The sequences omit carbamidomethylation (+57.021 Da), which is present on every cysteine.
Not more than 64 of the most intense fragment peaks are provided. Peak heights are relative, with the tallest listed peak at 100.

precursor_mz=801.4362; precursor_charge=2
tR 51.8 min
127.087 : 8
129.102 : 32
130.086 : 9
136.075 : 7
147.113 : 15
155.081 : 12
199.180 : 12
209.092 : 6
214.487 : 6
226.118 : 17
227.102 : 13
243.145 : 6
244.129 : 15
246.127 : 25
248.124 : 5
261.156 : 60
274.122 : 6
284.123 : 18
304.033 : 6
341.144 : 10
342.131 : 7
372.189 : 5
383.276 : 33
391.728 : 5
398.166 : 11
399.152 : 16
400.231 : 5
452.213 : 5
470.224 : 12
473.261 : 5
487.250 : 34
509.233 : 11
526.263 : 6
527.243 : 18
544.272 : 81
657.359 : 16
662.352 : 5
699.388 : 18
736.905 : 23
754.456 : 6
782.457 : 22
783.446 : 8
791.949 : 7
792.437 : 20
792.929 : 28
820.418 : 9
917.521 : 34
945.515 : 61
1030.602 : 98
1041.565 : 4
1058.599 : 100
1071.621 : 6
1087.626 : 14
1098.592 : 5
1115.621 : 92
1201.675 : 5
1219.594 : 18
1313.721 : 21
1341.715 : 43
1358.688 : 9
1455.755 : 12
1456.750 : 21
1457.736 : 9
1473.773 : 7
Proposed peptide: LIRPSSQYIGPENK
Confidence in the match: almost certain
Mods: none; Monoisotopic mass: 1600.8573 Da; Explained intensity: 84%; Source protein: Citrate synthase (prpC, A0AAI8MNJ9); Protein's organism: Helicobacter cinaedi; Observed mass: 1600.858 Da; Order not shown by the fragments: L1-R3, P4-Q7, P11-E12
Fragment matches:
127.087 : 8 <int. GP-CO>
129.102 : 32 <y1-H2O>
130.086 : 9 <y1-NH3>
136.075 : 7 <imm Y>
147.113 : 15 <y1>
155.081 : 12 <int. GP>
199.180 : 12 <a2>
209.092 : 6 <int. PE-H2O>
214.487 : 6 <unassigned>
226.118 : 17 <unassigned>
227.102 : 13 <int. PE>
243.145 : 6 <y2-H2O>
244.129 : 15 <y2-NH3>
246.127 : 25 <unassigned>
248.124 : 5 <unassigned>
261.156 : 60 <y2>
274.122 : 6 <unassigned>
284.123 : 18 <int. GPE>
304.033 : 6 <unassigned>
341.144 : 10 <int. PEN>
342.131 : 7 <unassigned>
372.189 : 5 <y3-H2O>
383.276 : 33 <b3>
391.728 : 5 <b7(2+)>
398.166 : 11 <int. GPEN>
399.152 : 16 <unassigned>
400.231 : 5 <unassigned>
452.213 : 5 <unassigned>
470.224 : 12 <y4-NH3>
473.261 : 5 <b8(2+)>
487.250 : 34 <y4>
509.233 : 11 <unassigned>
526.263 : 6 <y5-H2O>
527.243 : 18 <y5-NH3>
544.272 : 81 <y5>
657.359 : 16 <y6>
662.352 : 5 <b12-H2O(2+)>
699.388 : 18 <unassigned>
736.905 : 23 <unassigned>
754.456 : 6 <a7>
782.457 : 22 <b7>
783.446 : 8 <unassigned>
791.949 : 7 <unassigned>
792.437 : 20 <parent-H2O(2+)>
792.929 : 28 <parent-NH3(2+)>
820.418 : 9 <y7>
917.521 : 34 <a8>
945.515 : 61 <b8>
1030.602 : 98 <a9>
1041.565 : 4 <b9-NH3>
1058.599 : 100 <b9>
1071.621 : 6 <unassigned>
1087.626 : 14 <a10>
1098.592 : 5 <b10-NH3>
1115.621 : 92 <b10>
1201.675 : 5 <unassigned>
1219.594 : 18 <y11>
1313.721 : 21 <a12>
1341.715 : 43 <b12>
1358.688 : 9 <unassigned>
1455.755 : 12 <b13>
1456.750 : 21 <b13 iso1>
1457.736 : 9 <unassigned>
1473.773 : 7 <unassigned>

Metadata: Derived from Helicobacter cinaedi CCUG 18818 = ATCC BAA-847. Recorded for this sample: strain: ATCC BAA-847. Proteolytic enzyme: trypsin. Spectrometer: Q Exactive HF.